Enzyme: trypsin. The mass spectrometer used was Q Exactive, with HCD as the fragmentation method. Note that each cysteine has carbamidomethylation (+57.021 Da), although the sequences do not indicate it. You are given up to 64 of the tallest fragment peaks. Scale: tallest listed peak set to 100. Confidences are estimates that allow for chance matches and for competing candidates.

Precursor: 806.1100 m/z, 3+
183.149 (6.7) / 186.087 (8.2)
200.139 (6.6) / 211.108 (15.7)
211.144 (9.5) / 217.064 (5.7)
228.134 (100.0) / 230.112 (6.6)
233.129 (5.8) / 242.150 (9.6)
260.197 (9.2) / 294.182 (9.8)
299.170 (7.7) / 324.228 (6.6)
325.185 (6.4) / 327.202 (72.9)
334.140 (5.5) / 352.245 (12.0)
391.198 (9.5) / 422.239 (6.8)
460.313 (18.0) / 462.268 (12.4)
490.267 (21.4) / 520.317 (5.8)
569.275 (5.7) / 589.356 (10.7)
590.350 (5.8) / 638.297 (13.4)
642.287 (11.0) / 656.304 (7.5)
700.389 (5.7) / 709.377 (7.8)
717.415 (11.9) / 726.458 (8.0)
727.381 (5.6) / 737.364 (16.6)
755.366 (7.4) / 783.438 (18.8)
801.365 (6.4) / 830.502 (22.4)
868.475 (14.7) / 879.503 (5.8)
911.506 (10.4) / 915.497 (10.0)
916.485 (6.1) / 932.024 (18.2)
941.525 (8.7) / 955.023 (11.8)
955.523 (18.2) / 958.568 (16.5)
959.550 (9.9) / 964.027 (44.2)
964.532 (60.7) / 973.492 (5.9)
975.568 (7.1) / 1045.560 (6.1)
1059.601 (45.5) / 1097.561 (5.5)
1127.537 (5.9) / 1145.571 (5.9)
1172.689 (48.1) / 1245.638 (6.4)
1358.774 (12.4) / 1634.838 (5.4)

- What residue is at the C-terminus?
  Lysine [K].

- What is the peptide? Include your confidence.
  VQVYPPVGAM[+15.9949]SVLTQLQESLLK, 99%

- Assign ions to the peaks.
  y2 (260.197); y4 (460.313); y5 (589.356); y6 (717.415); y7 (830.502); y8 (958.568); y9 (1059.601); y10 (1172.689); y12 (1358.774); y17(2+) (915.497); y18(2+) (964.027); y19(2+) (1045.560); b2 (228.134); b3 (327.202); b4 (490.267); b7 (783.438); b9 (911.506); b11 (1145.571); y6-NH3 (700.389); y8-NH3 (941.525); y18-H2O(2+) (955.023); y18-NH3(2+) (955.523); b2-NH3 (211.108); b11-H2O (1127.537); a2 (200.139); a4 (462.268); int TQ (230.112); int QL (242.150); int PPV (294.182); int PVGA (325.185); int QVY (391.198); int PPVGA (422.239); int PPVGAM[+15.9949] (569.275); y18(2+) M+1 (964.532)